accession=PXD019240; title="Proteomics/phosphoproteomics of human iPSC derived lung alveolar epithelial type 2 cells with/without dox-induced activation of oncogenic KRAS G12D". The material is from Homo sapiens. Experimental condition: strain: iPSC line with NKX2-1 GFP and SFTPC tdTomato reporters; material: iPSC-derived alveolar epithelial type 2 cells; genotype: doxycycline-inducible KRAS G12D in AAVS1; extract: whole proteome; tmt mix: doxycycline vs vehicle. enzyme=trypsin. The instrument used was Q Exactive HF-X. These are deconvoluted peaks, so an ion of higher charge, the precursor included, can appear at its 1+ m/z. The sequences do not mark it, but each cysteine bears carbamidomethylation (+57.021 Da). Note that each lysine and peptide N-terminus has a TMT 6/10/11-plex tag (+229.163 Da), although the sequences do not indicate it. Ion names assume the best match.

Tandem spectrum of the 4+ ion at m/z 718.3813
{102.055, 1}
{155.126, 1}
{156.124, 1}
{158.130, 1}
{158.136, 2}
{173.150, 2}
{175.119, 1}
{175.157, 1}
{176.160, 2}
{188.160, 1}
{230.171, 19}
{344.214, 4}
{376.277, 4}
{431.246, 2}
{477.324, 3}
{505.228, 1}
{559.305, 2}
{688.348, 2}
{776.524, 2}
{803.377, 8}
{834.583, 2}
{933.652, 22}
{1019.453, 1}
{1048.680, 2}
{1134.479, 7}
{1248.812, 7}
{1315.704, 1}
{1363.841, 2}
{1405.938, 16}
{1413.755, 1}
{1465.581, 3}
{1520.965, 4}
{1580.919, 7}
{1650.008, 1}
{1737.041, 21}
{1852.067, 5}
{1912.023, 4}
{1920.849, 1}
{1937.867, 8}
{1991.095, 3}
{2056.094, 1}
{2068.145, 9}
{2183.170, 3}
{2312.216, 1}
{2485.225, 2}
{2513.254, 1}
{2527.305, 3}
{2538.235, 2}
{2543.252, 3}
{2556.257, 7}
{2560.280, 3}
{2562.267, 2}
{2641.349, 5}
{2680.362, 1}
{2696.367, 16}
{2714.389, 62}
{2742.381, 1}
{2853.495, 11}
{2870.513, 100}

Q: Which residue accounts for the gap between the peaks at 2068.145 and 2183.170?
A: They sit 115.025 apart, and that matches aspartate (D) (residue mass 115.027).

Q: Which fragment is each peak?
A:
* 376.277 = y1
* 477.324 = y2
* 834.583 = y3
* 933.652 = y4
* 1048.680 = y5
* 1405.938 = y6
* 1520.965 = y7
* 1650.008 = y8
* 1737.041 = y9
* 1852.067 = y10
* 2068.145 = y12
* 2183.170 = y13
* 2312.216 = y14
* 2527.305 = y16
* 344.214 = b1
* 431.246 = b2
* 559.305 = b3
* 688.348 = b4
* 803.377 = b5
* 1019.453 = b7
* 1134.479 = b8
* 1465.581 = b11
* 1937.867 = b13
* 1920.849 = b13-NH3
* 2870.513 = precursor
* 102.055 = immonium E
* 230.171 = whole tag

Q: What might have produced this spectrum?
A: NSQEDSEDSEDKDVKTK, 99%